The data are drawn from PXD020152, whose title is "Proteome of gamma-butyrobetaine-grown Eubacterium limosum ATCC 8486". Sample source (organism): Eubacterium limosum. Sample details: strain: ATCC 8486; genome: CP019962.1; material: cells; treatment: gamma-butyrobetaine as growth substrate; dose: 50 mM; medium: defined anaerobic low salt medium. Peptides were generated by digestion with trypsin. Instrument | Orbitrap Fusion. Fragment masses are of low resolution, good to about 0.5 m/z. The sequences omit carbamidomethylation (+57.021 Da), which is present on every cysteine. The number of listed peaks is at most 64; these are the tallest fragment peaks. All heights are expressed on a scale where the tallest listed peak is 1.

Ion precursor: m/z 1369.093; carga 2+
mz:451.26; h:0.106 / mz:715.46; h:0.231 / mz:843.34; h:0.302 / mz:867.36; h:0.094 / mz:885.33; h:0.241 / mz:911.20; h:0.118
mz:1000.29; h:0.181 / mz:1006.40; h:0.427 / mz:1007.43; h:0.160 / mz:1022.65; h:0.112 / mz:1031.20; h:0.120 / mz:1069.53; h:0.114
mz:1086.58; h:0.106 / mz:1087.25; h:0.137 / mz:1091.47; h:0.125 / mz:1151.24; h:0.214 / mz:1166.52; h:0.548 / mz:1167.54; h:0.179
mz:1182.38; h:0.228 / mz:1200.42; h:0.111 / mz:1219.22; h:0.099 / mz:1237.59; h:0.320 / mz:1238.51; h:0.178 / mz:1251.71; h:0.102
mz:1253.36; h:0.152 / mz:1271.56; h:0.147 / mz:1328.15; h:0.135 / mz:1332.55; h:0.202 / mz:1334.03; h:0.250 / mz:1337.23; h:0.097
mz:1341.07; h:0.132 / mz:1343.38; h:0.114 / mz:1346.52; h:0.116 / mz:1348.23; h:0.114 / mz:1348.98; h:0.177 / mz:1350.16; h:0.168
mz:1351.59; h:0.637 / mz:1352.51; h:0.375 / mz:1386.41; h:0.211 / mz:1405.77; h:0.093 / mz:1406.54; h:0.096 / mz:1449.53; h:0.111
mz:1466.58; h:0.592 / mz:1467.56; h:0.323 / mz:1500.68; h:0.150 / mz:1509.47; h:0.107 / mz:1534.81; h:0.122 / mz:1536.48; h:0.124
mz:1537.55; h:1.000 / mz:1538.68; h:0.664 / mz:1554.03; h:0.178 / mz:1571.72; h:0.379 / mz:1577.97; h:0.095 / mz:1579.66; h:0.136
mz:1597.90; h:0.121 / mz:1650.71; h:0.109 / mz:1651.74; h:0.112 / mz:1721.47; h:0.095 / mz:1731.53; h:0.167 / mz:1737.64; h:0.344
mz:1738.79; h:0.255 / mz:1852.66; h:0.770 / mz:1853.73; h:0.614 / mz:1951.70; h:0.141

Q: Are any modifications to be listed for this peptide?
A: No.

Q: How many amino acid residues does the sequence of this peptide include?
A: Peptide length = 23 residues.

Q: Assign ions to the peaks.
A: 451.26 is y(3)+ +LYR | 715.46 is y(5)+ +YT | 843.34 is y(6)+ +Q | 1006.40 is y(7)+ +Y | 1166.52 is y(8)+ +C | 1237.59 is y(9)+ +A | 1351.59 is y(10)+ +N | 1466.58 is y(11)+ +D | 1537.55 is y(12)+ +A | 1650.71 is y(13)+ +L | 1737.64 is y(14)+ +S | 1852.66 is y(15)+ +D | 1951.70 is y(16)+ +V | 1086.58 is y(18)++ +YG | 1151.24 is y(19)++ +E | 885.33 is b(8)+ | 1000.29 is b(9)+ +D | 1087.25 is b(10)+ +S | 1200.42 is b(11)+ +L | 1271.56 is b(12)+ +A | 1386.41 is b(13)+ +D | 1500.68 is b(14)+ +N | 1571.72 is b(15)+ +A | 1731.53 is b(16)+ +C | 1449.53 is y(11)-NH3+ | 867.36 is b(8)-H2O+ | 1069.53 is b(10)-H2O+ | 1182.38 is b(11)-H2O+ | 1253.36 is b(12)-H2O+ | 1007.43 is y(7)+ isotope | 1167.54 is y(8)+ isotope | 1238.51 is y(9)+ isotope | 1352.51 is y(10)+ isotope | 1467.56 is y(11)+ isotope | 1538.68 is y(12)+ isotope | 1651.74 is y(13)+ isotope | 1738.79 is y(14)+ isotope | 1853.73 is y(15)+ isotope

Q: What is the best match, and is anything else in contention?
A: SGYEEYGVDSLADNACYQYTLYR - 99%